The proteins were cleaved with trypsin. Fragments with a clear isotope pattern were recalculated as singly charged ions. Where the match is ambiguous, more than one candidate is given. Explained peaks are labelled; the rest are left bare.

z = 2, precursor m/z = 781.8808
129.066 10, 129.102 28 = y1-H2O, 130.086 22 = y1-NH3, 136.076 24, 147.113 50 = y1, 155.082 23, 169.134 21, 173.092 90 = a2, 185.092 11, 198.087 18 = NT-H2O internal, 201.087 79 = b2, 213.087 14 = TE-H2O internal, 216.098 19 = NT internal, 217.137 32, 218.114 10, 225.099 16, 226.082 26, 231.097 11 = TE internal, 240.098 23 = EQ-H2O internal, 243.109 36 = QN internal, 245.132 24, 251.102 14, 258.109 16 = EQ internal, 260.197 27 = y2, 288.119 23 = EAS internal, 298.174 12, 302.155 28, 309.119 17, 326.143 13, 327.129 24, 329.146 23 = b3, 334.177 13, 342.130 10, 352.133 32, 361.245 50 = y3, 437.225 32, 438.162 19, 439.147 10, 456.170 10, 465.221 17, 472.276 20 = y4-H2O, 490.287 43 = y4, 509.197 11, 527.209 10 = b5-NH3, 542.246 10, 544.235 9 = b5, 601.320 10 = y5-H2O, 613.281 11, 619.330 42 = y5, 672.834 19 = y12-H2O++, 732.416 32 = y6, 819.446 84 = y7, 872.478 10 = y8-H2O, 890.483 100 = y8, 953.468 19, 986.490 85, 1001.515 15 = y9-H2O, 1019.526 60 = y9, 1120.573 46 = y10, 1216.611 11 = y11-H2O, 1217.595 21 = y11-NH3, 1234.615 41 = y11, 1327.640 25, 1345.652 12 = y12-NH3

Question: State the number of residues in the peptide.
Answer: 14 residues.

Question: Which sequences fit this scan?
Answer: AEQNTEASLEETLK - secure

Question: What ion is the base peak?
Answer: m/z 890.483: y8, the last 8 residues (ASLEETLK), charge 1+.